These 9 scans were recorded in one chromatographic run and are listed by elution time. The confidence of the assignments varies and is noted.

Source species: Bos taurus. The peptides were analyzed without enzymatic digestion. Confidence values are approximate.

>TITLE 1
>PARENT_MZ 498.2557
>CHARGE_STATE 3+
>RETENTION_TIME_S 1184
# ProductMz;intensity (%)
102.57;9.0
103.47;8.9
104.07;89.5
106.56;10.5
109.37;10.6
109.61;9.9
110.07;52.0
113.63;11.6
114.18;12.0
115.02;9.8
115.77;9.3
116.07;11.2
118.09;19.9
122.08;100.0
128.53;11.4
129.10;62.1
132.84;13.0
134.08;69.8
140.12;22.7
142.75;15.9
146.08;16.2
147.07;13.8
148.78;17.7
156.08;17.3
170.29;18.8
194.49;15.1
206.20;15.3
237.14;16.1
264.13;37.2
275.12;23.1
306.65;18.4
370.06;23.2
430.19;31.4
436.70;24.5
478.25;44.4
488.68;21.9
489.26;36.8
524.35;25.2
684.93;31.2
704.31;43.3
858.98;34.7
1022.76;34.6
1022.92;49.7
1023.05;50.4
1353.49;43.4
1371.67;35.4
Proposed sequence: not identified

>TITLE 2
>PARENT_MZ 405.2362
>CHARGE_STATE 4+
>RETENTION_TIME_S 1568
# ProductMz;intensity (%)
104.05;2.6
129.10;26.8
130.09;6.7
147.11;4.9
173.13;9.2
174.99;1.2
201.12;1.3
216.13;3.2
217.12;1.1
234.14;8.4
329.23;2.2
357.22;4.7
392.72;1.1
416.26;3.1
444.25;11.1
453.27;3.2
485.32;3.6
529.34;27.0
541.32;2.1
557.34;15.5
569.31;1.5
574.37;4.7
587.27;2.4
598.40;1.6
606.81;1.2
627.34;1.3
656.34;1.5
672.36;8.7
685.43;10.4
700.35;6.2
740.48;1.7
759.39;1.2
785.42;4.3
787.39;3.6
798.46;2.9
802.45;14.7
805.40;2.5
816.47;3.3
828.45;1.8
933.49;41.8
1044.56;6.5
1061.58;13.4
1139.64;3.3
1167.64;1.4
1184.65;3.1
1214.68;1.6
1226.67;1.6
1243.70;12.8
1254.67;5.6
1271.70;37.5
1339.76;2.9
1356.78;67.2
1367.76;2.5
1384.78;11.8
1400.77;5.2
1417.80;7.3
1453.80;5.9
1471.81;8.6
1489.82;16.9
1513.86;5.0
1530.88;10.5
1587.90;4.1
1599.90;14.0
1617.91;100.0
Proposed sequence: SLRSLKMQRNGISK - very high, 99%
Calculated monoisotopic mass: 1616.9144 Da | Bond coverage: 11 of 13 | Order taken from the database: Q8-N10
Annotation:
- y1 +K, 147.11
- y2 +S, 234.14
- y7, 802.45
- y8 +M, 933.49
- y9 +K, 1061.58
- y12 +RSL, 1417.80
- y13 +L, 1530.88
- b2 +SL, 201.12
- b3 +R, 357.22
- b4 +S, 444.25
- b5 +L, 557.34
- b6 +K, 685.43
- b7 +M, 816.47
- b10 +QRN, 1214.68
- b11 +G, 1271.70
- b12 +I, 1384.78
- b13 +S, 1471.81
- y1-H2O, 129.10
- y1-NH3, 130.09
- y2-H2O, 216.13
- y2-NH3, 217.12
- y7-NH3, 785.42
- y7-H2O^2, 392.72
- y9-NH3, 1044.56
- y12-NH3, 1400.77
- y13-NH3, 1513.86
- b7-H2O, 798.46
- b11-NH3, 1254.67
- b11-H2O^2, 627.34
- b12-NH3, 1367.76
- b13-H2O, 1453.80
- a2, 173.13
- a3, 329.23
- a4, 416.26
- a5, 529.34
- a11, 1243.70
- a12, 1356.78
- parent, 1617.91
- internal-RSLK, 485.32
- Imm-M, 104.05

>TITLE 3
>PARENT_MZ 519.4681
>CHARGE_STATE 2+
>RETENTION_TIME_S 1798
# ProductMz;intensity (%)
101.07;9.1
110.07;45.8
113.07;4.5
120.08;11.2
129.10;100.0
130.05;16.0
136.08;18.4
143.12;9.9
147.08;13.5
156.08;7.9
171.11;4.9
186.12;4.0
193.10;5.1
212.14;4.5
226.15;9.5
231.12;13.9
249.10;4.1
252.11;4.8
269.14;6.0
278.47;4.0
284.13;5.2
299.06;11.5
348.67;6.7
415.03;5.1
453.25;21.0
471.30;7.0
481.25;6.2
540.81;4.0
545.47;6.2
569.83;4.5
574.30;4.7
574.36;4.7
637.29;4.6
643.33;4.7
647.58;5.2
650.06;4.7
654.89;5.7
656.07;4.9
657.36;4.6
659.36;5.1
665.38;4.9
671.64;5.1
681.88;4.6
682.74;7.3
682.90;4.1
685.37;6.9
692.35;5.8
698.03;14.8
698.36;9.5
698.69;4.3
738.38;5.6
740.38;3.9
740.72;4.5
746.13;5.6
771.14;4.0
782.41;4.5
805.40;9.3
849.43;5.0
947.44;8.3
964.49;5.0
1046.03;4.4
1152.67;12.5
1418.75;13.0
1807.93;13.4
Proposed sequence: not identified

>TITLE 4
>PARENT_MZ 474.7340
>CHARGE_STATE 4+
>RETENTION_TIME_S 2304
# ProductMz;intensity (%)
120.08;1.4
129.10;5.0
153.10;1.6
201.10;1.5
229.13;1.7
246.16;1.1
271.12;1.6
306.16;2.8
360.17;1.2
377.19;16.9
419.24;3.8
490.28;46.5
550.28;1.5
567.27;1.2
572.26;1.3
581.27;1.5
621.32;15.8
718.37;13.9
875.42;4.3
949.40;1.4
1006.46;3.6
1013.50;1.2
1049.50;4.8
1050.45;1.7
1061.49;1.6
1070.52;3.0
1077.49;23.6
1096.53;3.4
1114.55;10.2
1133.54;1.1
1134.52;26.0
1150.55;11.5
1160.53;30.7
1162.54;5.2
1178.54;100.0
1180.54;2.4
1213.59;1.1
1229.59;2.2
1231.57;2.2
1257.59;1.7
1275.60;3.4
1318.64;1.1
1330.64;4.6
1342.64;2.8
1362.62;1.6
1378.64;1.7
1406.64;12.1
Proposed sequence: KPM(ox)SQMRMATPMLMRA - low, 50% or KPMSQM(ox)RMATPMLMRA - very low, 30% or KPMSQMRM(ox)ATPMLMRA - very low, 15%
Annotation under the best match:
- y2 +RA, 246.16
- y3 +M, 377.19
- y4 +L, 490.28
- y5 +M, 621.32
- y6 +P, 718.37
- b7, 875.42
- b8 +M, 1006.46
- b9 +A, 1077.49
- b10 +T, 1178.54
- b11 +P, 1275.60
- b12 +M, 1406.64
- y2-NH3, 229.13
- b9-CH4SO, 1013.50
- b10-CH4SO, 1114.55
- b10-H2O, 1160.53
- b11-H2O, 1257.59
- b12-CH4SO, 1342.64
- a9, 1049.50
- a10, 1150.55
- a12, 1378.64

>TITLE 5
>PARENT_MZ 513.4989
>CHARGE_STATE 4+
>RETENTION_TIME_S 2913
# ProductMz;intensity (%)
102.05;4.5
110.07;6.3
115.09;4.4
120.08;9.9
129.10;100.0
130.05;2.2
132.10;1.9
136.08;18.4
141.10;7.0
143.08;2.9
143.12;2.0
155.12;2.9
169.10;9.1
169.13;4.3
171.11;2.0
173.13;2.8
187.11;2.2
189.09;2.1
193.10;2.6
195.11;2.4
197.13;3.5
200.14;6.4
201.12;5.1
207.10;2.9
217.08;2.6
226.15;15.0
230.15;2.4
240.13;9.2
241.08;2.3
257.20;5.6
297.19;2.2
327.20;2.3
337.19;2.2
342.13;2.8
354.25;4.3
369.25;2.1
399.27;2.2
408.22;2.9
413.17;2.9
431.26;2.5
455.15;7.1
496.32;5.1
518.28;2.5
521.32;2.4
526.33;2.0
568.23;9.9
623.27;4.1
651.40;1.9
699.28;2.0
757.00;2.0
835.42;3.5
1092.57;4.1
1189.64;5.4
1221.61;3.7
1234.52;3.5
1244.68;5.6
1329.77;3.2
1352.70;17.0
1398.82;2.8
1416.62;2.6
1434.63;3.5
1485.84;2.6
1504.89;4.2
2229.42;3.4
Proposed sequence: SDHDLMYTRDLSVKEEL - very high, 99%
Calculated monoisotopic mass: 2049.9677 Da | Bond coverage: 8 of 16 | Order taken from the database: S1-D4, T8-D10, L11-S12, K14-E16
Annotation:
- y1 +L, 132.10
- y4 +KEE, 518.28
- y10, 1189.64
- y11 +Y, 1352.70
- b4, 455.15
- b5 +L, 568.23
- b6 +M, 699.28
- b10, 1234.52
- b12 +LS, 1434.63
- b12-H2O, 1416.62
- Imm-E, 102.05
- Imm-H, 110.07
- Imm-Y, 136.08

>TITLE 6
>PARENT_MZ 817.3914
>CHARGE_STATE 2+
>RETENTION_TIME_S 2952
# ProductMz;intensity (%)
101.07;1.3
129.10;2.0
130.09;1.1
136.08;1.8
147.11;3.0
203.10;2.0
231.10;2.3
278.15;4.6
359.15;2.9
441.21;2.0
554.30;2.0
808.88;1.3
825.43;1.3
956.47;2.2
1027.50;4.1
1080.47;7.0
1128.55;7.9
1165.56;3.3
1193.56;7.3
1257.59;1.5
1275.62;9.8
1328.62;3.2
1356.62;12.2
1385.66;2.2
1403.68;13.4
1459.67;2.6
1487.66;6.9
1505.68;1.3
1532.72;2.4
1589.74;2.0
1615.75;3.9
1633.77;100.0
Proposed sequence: TEQFTAMRDLYMK - very high, 99%
Calculated monoisotopic mass: 1632.7640 Da | Bond coverage: 11 of 12 | Order taken from the database: R8-D9
Annotation:
- y1 +K, 147.11
- y2 +M, 278.15
- y3 +Y, 441.21
- y4 +L, 554.30
- y6 +RD, 825.43
- y7 +M, 956.47
- y8 +A, 1027.50
- y9 +T, 1128.55
- y10 +F, 1275.62
- y11 +Q, 1403.68
- y12 +E, 1532.72
- b2 +TE, 231.10
- b3 +Q, 359.15
- b9, 1080.47
- b10 +L, 1193.56
- b11 +Y, 1356.62
- b12 +M, 1487.66
- y1-H2O, 129.10
- y1-NH3, 130.09
- y11-H2O, 1385.66
- a2, 203.10
- a10, 1165.56
- a11, 1328.62
- a12, 1459.67
- parent-NH3^2, 808.88
- parent, 1633.77
- Imm-Q, 101.07
- Imm-Y, 136.08

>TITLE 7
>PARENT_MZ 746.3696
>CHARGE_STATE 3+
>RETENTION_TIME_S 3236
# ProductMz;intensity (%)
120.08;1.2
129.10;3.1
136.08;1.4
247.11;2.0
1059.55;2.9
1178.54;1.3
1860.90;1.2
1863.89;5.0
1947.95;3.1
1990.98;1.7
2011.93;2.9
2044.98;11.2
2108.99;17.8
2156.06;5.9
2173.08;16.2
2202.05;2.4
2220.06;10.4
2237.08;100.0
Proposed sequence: KPMSQMRM(ox)ATPMLMRALPM - very low, 25% or KPMSQM(ox)RMATPMLMRALPM - very low, 20% or KPM(ox)SQMRMATPMLMRALPM - very low, 15%
Annotation under the best match:
- y2 +PM, 247.11
- y9, 1059.55
- y17, 2011.93
- y18 +P, 2108.99
- b10, 1178.54
- b17, 1990.98
- y17-CH4SO, 1947.95
- y18-CH4SO, 2044.98
- parent, 2237.08

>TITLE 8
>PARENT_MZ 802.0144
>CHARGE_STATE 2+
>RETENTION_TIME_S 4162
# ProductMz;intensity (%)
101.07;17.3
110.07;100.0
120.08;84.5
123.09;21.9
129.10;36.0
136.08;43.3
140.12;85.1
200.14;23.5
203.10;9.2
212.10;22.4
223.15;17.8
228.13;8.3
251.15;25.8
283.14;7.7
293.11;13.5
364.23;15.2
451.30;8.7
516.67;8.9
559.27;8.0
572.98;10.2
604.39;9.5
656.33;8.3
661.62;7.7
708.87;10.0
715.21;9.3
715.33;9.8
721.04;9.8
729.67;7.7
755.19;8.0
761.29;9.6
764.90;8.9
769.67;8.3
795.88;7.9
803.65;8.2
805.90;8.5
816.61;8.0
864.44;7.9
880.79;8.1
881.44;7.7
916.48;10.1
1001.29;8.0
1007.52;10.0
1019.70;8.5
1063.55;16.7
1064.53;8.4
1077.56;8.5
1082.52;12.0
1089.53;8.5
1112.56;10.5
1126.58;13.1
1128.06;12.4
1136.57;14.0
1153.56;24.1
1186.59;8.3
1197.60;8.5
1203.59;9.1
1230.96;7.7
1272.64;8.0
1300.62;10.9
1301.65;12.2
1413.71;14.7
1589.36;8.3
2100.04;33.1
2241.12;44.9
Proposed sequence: no reliable match

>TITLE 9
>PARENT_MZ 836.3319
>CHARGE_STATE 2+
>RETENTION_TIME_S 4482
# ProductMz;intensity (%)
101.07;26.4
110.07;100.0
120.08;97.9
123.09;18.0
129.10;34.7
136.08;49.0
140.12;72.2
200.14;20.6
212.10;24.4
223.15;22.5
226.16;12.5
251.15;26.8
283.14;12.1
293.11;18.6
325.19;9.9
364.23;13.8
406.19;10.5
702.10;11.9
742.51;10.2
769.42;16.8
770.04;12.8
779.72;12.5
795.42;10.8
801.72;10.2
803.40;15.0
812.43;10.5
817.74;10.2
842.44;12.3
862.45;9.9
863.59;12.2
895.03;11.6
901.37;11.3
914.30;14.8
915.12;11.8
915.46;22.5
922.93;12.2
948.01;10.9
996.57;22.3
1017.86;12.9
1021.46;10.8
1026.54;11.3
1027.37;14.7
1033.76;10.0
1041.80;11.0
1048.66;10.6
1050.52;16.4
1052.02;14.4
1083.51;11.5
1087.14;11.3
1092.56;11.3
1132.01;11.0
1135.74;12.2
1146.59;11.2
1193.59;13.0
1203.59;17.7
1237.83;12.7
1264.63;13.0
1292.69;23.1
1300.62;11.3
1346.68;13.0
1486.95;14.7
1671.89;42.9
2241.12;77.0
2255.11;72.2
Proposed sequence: not identified